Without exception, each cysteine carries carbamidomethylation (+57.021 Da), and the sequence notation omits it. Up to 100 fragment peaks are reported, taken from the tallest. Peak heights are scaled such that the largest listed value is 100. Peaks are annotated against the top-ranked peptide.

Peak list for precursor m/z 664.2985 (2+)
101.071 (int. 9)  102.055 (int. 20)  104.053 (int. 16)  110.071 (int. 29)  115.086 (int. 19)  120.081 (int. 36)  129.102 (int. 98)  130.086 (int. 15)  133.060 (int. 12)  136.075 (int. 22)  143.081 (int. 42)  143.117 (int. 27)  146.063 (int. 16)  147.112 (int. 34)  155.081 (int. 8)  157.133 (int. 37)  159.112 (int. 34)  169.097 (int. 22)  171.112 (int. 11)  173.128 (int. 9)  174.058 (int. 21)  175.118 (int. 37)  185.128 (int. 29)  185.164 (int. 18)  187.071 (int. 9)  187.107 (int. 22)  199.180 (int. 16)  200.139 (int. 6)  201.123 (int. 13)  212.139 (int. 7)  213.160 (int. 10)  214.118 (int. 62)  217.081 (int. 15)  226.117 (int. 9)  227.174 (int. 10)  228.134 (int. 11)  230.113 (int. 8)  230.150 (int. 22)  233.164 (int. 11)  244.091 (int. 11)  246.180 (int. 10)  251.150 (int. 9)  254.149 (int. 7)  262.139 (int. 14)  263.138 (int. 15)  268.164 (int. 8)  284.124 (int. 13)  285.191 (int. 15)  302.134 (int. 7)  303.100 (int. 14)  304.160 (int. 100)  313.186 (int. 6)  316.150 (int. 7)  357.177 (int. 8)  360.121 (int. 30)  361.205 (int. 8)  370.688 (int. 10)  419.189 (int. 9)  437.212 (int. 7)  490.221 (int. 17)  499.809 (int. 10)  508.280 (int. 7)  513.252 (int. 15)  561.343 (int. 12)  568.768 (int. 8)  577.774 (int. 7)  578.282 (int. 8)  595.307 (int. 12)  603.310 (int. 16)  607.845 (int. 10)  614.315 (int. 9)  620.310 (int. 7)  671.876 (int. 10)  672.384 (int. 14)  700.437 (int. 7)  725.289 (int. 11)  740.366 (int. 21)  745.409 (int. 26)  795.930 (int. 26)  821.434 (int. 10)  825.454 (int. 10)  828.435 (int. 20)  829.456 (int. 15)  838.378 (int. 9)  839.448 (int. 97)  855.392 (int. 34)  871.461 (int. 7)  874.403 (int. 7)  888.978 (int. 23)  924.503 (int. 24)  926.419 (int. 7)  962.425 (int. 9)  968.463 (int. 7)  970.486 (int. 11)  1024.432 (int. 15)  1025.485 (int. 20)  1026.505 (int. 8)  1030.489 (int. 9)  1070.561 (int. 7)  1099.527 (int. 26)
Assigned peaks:
| m/z | ion |
|---|---|
| 175.118 | y1 |
| 304.160 | y2 |
| 419.189 | y3 |
| 490.221 | y4 |
| 603.310 | y5 |
| 740.366 | y6 |
| 370.688 | y6^2 |
| 855.392 | y7 |
| 1025.485 | y9 |
| 513.252 | y9^2 |
| 577.774 | y10^2 |
| 174.058 | b1 |
| 303.100 | b2 |
| 360.121 | b3 |
| 725.289 | b6 |
| 838.378 | b7 |
| 1024.432 | b9 |
| 568.768 | y10-H2O^2 |
| 146.063 | a1 |
| 437.212 | internal DHLA |
| 102.055 | immonium E |
| 104.053 | immonium M |
| 110.071 | immonium H |
Call: (ac)-MEGIDHLADER
Probability correct: 99%
Elemental formula: C54H86N16O21S
Monoisotopic mass: 1326.5874 Da
Intensity explained: 27%
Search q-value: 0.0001
Precursor neutral mass: 1326.582 Da
Residues the ladder does not order: none
Likely co-fragmented peptide: TKEDFISFVDK, 2+, precursor 664.84. Ions: y1 147.112, b2 230.150, y2 262.139, y3 361.205, y5 595.307, b8 968.463, y8 970.486, y9 1099.527

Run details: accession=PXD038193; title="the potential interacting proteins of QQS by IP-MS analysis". Species sampled: Arabidopsis thaliana. Recorded for this sample: material: anthers; time: flower stage 12-15; genotype: QQS overexpression (35S:QQS-Flag); extract: anti-FLAG immunoprecipitation. enzyme=trypsin. Instrument = LTQ; fragmentation = HCD.